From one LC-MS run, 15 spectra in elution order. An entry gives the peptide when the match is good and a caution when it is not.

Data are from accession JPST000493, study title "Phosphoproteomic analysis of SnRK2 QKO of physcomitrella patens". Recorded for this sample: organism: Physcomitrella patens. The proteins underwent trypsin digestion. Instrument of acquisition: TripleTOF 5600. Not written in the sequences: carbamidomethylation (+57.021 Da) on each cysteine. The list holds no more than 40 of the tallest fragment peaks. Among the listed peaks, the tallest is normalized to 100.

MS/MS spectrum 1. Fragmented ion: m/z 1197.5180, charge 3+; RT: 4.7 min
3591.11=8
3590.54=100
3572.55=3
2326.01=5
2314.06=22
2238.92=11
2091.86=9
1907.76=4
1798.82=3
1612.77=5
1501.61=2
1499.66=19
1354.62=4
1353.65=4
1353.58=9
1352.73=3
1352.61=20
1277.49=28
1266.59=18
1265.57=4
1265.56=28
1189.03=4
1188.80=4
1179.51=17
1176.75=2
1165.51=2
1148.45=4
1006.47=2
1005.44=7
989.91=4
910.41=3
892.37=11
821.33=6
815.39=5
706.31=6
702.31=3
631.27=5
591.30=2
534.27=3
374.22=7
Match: SNS(+79.97)FRDTM(+15.99)IEPPSYADAIFSPYLADDSNGSAR 0.35 or S(+79.97)NSFRDTM(+15.99)IEPPSYADAIFSPYLADDSNGSAR 0.30 or SNSFRDT(+79.97)M(+15.99)IEPPSYADAIFSPYLADDSNGSAR 0.20
The fragments leave the site open.
Annotated peaks for the first candidate:
591.30,y6+
631.27,int(PPSYAD)
706.31,y7+
821.33,y8+
892.37,y9+
989.91,b17++
1005.44,y10+
1148.45,b9+
1179.51,b10-H3PO4+
1265.57,y12+
1277.49,b10+
1352.61,y13+
1499.66,y14+
1612.77,y15+
1798.82,y17+
1907.76,b16+
2091.86,b18+
2238.92,b19+
2314.06,y22+
2326.01,b20+
3590.54,precursor+

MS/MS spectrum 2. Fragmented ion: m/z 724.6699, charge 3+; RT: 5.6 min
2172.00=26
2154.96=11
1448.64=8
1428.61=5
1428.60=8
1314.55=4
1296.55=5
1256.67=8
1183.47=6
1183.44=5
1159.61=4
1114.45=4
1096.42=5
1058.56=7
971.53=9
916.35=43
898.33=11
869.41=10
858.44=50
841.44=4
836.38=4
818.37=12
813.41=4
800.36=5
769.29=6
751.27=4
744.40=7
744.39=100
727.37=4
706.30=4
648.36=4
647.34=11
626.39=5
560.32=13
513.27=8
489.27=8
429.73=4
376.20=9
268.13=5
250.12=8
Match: TRSSS(+79.97)STEPTSLNPSALSNR 0.25 or TRSS(+79.97)SSTEPTSLNPSALSNR 0.25 or TRS(+79.97)SSSTEPTSLNPSALSNR 0.25 or TRSSSS(+79.97)TEPTSLNPSALSNR 0.15
The fragments leave the site open.
Annotated peaks for the first candidate:
376.20,y3+
429.73,y8++
489.27,y4+
513.27,int(PTSLN)
560.32,y5+
647.34,y6+
727.37,y7-NH3+
744.40,y7+
769.29,b7-H2O+
818.37,b8-H3PO4+
858.44,y8+
898.33,b8-H2O+
916.35,b8+
971.53,y9+
1058.56,y10+
1096.42,b10-H2O+
1114.45,b10+
1159.61,y11+
1183.47,b11-H2O+
1256.67,y12+
1296.55,b12-H2O+
1314.55,b12+
1428.60,b13+
2172.00,precursor+

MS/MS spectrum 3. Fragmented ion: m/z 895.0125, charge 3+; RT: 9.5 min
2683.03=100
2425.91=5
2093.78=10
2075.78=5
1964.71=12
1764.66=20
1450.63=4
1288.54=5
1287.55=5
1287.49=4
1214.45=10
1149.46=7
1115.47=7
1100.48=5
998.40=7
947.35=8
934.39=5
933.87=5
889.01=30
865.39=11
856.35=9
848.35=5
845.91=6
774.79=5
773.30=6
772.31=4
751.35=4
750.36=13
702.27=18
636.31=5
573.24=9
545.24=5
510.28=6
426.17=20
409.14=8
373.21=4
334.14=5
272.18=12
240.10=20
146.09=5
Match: QQEGFEAESEYGDSYDNGS(+79.97)HTPR 0.85 or QQEGFEAESEYGDSYDNGSHT(+79.97)PR 0.15
The fragments leave the site open.
Formula: C108H152N31O48P
Precursor error: +0.5 ppm
Share of listed intensity explained: 83%
Annotated peaks for the first candidate:
240.10,b2-NH3+
272.18,y2+
334.14,int(EGF)
426.17,b4-NH3+
510.28,y4+
573.24,b5-NH3+
636.31,y6-H3PO4+
702.27,b6-NH3+
750.36,y7-H3PO4+
772.31,b7-H2O+
773.30,b7-NH3+
774.79,y13++
848.35,y7+
865.39,y8-H3PO4+
889.01,precursor-H2O+++
933.87,y17-H3PO4++
947.35,y16++
998.40,y18-H3PO4++
1115.47,y10-H3PO4+
1149.46,y20++
1287.55,y12-H3PO4+
1450.63,y13-H3PO4+
1764.66,y15+
1964.71,y17+
2075.78,b19-H3PO4+
2093.78,y18+
2683.03,precursor+

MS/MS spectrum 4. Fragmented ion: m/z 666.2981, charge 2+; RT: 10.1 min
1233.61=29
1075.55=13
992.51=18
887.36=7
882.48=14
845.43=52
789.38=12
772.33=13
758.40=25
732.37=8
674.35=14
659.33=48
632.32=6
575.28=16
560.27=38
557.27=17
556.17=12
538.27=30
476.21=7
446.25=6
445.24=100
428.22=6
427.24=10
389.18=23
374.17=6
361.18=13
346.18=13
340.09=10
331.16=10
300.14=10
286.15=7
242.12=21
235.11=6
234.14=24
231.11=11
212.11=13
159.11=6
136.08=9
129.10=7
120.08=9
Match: SAT(+79.97)FSVVDPNSK 0.95 or S(+79.97)ATFSVVDPNSK 0.05
The fragments leave the site open.
Formula: C54H87N14O23P
Precursor error: +0.8 ppm
Share of listed intensity explained: 72%
Annotated peaks for the first candidate:
120.08,imm. F
129.10,y1-H2O+
234.14,y2+
331.16,y3-NH3+
340.09,b3+
389.18,b4-H3PO4+
427.24,y4-H2O+
428.22,y4-NH3+
445.24,y4+
476.21,b5-H3PO4+
538.27,y10-H3PO4++
556.17,b5-H2O+
560.27,y5+
575.28,b6-H3PO4+
659.33,y6+
674.35,b7-H3PO4+
758.40,y7+
772.33,b7+
789.38,b8-H3PO4+
845.43,y8+
887.36,b8+
992.51,y9+
1075.55,y10-H3PO4+

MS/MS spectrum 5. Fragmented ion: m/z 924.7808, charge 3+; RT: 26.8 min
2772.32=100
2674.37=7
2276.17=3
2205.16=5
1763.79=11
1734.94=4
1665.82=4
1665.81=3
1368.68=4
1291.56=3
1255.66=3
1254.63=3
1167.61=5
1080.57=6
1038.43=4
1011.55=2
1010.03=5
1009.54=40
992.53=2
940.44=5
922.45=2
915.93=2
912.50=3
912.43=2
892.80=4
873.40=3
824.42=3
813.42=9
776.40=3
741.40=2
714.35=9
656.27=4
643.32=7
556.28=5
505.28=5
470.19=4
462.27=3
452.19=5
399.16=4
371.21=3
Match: SGS(+79.97)GGAAWQRPGVLNSSAPVVASGQHSK 0.55 or S(+79.97)GSGGAAWQRPGVLNSSAPVVASGQHSK 0.45
The fragments leave the site open.
Annotated peaks for the first candidate:
371.21,y3+
399.16,b6-H3PO4+
470.19,b7-H3PO4+
505.28,y10++
556.28,y5+
643.32,y6+
656.27,b8-H3PO4+
714.35,y7+
741.40,y15++
813.42,y8+
873.40,b18-H2O++
912.50,y9+
940.44,b10-H3PO4+
992.53,y10-NH3+
1009.54,y10+
1010.03,y20++
1038.43,b10+
1080.57,y11+
1167.61,y12+
1254.63,y13+
1291.56,b13+
1368.68,y14+
1665.81,b18-H3PO4+
1734.94,y18+
1763.79,b18+
2205.16,y21+
2276.17,y22+
2772.32,precursor+

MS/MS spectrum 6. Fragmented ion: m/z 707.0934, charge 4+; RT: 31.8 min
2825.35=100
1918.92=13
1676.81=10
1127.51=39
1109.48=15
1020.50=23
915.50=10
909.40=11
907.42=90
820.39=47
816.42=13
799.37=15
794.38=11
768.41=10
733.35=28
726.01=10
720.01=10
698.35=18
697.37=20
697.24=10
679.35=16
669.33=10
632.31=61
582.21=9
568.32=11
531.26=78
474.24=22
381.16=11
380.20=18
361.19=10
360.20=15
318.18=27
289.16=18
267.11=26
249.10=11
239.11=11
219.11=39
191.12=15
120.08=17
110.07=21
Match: AFVIHEAEDDLGKGGHELSSTTGNAGGR 0.99
Formula: C118H185N37O44
Precursor error: +2.4 ppm
Share of listed intensity explained: 86%
Annotated peaks:
110.07,imm. H
120.08,imm. F
191.12,a2+
219.11,b2+
239.11,int(HE-CO)
249.10,int(HE-H2O)
267.11,int(HE)
289.16,y3+
318.18,b3+
360.20,y4+
474.24,y5+
531.26,y6+
568.32,b5+
632.31,y7+
669.33,b19+++
679.35,b6-H2O+
697.37,b6+
698.35,b20+++
733.35,y8+
768.41,b7+
820.39,y9+
907.42,y10+
1020.50,y11+
1109.48,b10-H2O+
1127.51,b10+
1676.81,b16+
1918.92,b18+
2825.35,precursor+

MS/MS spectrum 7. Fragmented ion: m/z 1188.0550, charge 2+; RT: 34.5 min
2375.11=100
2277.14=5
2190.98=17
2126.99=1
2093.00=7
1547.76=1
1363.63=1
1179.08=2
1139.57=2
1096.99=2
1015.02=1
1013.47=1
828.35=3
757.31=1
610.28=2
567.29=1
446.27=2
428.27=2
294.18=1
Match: LAPPVFGSS(+79.97)ANLEALAM(+15.99)DFNSK 0.30 or LAPPVFGS(+79.97)SANLEALAM(+15.99)DFNSK 0.30
The fragments leave the site open.
Annotated peaks for the first candidate:
294.18,int(PPV)
610.28,y5+
757.31,y6+
828.35,y7+
1363.63,b13+
1547.76,b15+
2093.00,y20-H3PO4+
2190.98,y20+

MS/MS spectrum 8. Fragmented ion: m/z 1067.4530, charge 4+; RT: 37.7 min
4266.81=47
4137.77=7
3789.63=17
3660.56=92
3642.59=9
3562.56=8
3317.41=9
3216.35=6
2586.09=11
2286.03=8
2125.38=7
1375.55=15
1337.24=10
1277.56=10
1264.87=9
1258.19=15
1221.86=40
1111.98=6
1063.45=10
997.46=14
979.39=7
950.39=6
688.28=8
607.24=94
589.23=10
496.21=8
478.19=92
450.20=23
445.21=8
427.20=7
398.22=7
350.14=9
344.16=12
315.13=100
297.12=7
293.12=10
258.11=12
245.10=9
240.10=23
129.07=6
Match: (+42.01)-SQGYEPM(+15.99)VTSGEQQTGLTTAESADHIDPNS(+79.97)PSYHDGGHK 0.90
Formula: C174H261N50O72PS
Precursor error: +1.7 ppm
Share of listed intensity explained: 86%
Annotated peaks:
240.10,b2-H2O+
245.10,int(PM(+15.99))
258.11,b2+
293.12,int(YE)
297.12,b3-H2O+
315.13,b3+
344.16,int(PM(+15.99)V)
350.14,int(GYE)
398.22,y4+
445.21,int(PM(+15.99)VT)
450.20,a4+
478.19,b4+
496.21,y5-NH3+
589.23,b5-H2O+
607.24,b5+
688.28,y12++
950.39,b8+
997.46,y9+
1277.56,y12-H3PO4+
1337.24,y37+++
1375.55,y12+
2586.09,y24+
3216.35,y30+
3317.41,y31+
3562.56,y34-H3PO4+
3642.59,y34-H2O+
3660.56,y34+
3789.63,y35+
4137.77,y38+
4266.81,precursor+

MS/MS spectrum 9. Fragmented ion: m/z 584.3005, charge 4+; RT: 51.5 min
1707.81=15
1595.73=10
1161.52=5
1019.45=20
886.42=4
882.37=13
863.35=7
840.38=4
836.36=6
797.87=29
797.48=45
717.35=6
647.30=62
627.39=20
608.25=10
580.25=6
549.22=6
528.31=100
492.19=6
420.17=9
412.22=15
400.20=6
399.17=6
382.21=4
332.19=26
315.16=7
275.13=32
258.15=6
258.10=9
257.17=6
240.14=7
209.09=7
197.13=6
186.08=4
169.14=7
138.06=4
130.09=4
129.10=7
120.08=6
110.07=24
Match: HHYYGSHPSINPFGIVPVGQK 0.90
Formula: C109H156N30O28
Precursor error: +1.0 ppm
Share of listed intensity explained: 69%
Annotated peaks:
110.07,imm. H
120.08,imm. F
130.09,y1-NH3+
258.15,y2-NH3+
275.13,b2+
332.19,y3+
412.22,int(PSIN)
528.31,y5+
627.39,y6+
647.30,b11++
797.48,y8+
797.87,b14++
882.37,b7+
1161.52,b10-H2O+
1707.81,b15+

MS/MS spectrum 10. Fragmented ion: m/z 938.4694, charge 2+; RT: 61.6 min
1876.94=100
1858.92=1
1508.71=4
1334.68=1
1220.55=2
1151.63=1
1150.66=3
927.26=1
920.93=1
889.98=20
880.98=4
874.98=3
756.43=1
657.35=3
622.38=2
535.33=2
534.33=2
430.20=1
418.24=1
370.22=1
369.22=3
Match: SLNDIISSGLSS(+79.97)PRPPR 0.35 or SLNDIISSGLS(+79.97)SPRPPR 0.05 or SINDIISSGLS(+79.97)SPRPPR 0.05 or SLNDIIS(+79.97)SGLSSPRPPR 0.05
Annotated peaks for the first candidate:
369.22,y3+
430.20,b4+
622.38,y5+

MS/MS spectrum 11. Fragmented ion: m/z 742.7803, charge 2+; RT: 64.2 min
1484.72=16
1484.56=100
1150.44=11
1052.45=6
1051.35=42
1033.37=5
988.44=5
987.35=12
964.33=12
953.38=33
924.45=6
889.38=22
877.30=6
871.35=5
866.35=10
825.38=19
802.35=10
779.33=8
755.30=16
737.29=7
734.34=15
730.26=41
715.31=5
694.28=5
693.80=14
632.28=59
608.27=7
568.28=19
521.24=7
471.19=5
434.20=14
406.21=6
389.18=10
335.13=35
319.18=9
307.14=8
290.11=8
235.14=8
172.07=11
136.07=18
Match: GNYVSSM(+15.99)PSM(+15.99)GS(+79.97)R 0.70 or GNYVSSM(+15.99)PS(+79.97)M(+15.99)GSR 0.30
The fragments leave the site open.
Annotated peaks for the first candidate:
136.07,imm. Y
172.07,b2+
307.14,a3+
335.13,b3+
406.21,a4+
434.20,b4+
521.24,b5+
608.27,b6+
632.28,y6-H3PO4+
693.80,precursor-H3PO4++
730.26,y6+
737.29,b7-H2O+
755.30,b7+
779.33,y7-H3PO4+
866.35,y8-H3PO4+
877.30,y7+
953.38,y9-H3PO4+
964.33,y8+
987.35,y9-CH4SO+
1051.35,y9+
1052.45,y10-H3PO4+
1150.44,y10+
1484.56,precursor+

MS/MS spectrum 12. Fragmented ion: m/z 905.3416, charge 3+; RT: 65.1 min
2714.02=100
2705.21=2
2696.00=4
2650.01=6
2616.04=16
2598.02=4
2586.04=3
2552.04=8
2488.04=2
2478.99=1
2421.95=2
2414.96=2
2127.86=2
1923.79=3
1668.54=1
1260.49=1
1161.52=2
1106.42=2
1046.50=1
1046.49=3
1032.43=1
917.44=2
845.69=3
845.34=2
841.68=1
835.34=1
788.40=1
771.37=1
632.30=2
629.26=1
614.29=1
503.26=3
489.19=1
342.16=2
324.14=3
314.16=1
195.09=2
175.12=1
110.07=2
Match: HGFM(+15.99)GM(+15.99)GGGS(+79.97)SSSSSSDEEREGAAER 0.15 or HGFM(+15.99)GM(+15.99)GGGSS(+79.97)SSSSSDEEREGAAER 0.15 or HGFM(+15.99)GM(+15.99)GGGSSS(+79.97)SSSSDEEREGAAER 0.15 or HGFM(+15.99)GM(+15.99)GGGSSSS(+79.97)SSSDEEREGAAER 0.15
The fragments leave the site open.
Annotated peaks for the first candidate:
110.07,imm. H
175.12,y1+
195.09,b2+
314.16,a3+
324.14,b3-H2O+
342.16,b3+
489.19,b4+
503.26,y5+
614.29,y6-H2O+
632.30,y6+
771.37,y7-NH3+
788.40,y7+
917.44,y8+
1046.49,y9+
1161.52,y10+
1668.54,b17+
1923.79,y20-H3PO4+
2127.86,y22-H3PO4+
2421.95,y24-H3PO4+
2478.99,y25-H3PO4+
2714.02,precursor+

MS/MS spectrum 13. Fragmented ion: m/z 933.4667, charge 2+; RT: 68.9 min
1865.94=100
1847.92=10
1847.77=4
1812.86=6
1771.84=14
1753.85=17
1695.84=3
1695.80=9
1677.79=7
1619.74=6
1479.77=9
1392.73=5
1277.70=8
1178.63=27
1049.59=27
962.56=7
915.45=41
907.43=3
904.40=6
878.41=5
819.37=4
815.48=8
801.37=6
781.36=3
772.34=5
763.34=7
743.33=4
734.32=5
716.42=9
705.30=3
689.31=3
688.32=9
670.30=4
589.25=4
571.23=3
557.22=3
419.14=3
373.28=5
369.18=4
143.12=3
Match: GISESDVESFVDEVLLK 0.90
Formula: C82H132N18O31
Precursor error: -6.3 ppm
Share of listed intensity explained: 59%
Annotated peaks:
143.12,a2+
369.18,b4-H2O+
373.28,y3+
419.14,int(SESD)
589.25,b6+
670.30,b7-H2O+
688.32,b7+
716.42,y6+
815.48,y7+
904.40,b9+
962.56,y8+
1049.59,y9+
1178.63,y10+
1277.70,y11+
1392.73,y12+
1479.77,y13+
1695.84,y15+
1865.94,precursor+

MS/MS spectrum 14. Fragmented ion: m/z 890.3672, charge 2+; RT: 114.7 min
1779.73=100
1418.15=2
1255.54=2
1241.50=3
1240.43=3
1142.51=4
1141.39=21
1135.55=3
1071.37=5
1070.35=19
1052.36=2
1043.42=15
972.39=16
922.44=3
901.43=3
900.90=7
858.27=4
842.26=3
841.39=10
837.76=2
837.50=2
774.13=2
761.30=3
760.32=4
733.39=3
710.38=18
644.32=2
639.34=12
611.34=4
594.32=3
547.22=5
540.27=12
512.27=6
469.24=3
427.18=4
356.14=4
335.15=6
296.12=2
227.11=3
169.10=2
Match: APEELVAPDSGS(+79.97)PDCR 0.75 or APEELVAPDS(+79.97)GSPDCR 0.20
The fragments leave the site open.
Annotated peaks for the first candidate:
169.10,b2+
335.15,y2+
356.14,int(PEE)
427.18,b4+
512.27,a5+
540.27,b5+
547.22,y4+
611.34,a6+
639.34,b6+
710.38,b7+
760.32,y7-H3PO4+
841.39,precursor-H3PO4++
858.27,y7+
922.44,b9+
972.39,y9-H3PO4+
1043.42,y10-H3PO4+
1052.36,y9-H2O+
1070.35,y9+
1135.55,b12-H3PO4+
1141.39,y10+
1142.51,y11-H3PO4+
1779.73,precursor+

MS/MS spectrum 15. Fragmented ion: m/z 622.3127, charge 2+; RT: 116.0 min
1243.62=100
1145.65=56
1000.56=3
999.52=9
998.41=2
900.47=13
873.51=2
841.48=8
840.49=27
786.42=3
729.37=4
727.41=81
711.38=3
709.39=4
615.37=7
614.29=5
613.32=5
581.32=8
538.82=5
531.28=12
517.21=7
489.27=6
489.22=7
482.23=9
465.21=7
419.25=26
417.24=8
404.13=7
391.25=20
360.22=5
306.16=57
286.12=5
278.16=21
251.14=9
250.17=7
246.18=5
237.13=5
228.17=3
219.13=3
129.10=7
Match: S(+79.97)VHLPVNGNVK 0.99
Formula: C51H87N16O18P
Precursor error: -1.1 ppm
Share of listed intensity explained: 52%
Annotated peaks:
129.10,y1-H2O+
237.13,int(VH)
246.18,y2+
306.16,b3-H3PO4+
360.22,y3+
404.13,b3+
417.24,y4+
419.25,b4-H3PO4+
482.23,int(PVNGN)
489.27,y9++
517.21,b4+
531.28,y5+
538.82,y10++
613.32,precursor-H2O++
615.37,b6-H3PO4+
727.41,y7+
786.42,b8-H3PO4+
840.49,y8+
900.47,b9-H3PO4+
999.52,b10-H3PO4+